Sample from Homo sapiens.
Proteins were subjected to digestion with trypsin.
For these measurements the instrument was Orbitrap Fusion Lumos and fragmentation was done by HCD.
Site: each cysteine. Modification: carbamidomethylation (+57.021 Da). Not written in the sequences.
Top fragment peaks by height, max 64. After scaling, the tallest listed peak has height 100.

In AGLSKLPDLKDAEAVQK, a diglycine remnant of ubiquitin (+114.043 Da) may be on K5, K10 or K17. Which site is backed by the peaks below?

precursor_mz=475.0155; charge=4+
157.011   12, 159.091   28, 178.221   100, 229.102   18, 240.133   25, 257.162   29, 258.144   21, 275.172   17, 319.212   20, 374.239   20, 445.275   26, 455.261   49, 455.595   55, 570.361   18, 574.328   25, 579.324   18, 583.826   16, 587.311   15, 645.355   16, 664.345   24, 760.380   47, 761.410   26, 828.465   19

Position of the modification: K10. Written out: AGLSKLPDLK(+114.04)DAEAVQK. ion(s): b6 at 570.361 and y11^2 at 664.345 | fits: K10 | does not fit: K5. The site that agrees with y4 at 445.275, y5 at 574.328 and y7 at 760.380 is K10 and not K17.

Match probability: 0.98
Identified fragments:
* 257.162 = y2-18
* 258.144 = y2-17
* 275.172 = y2
* 374.239 = y3
* 445.275 = y4
* 570.361 = b6
* 574.328 = y5
* 645.355 = y6
* 664.345 = y11^2
* 760.380 = y7
* 828.465 = y14^2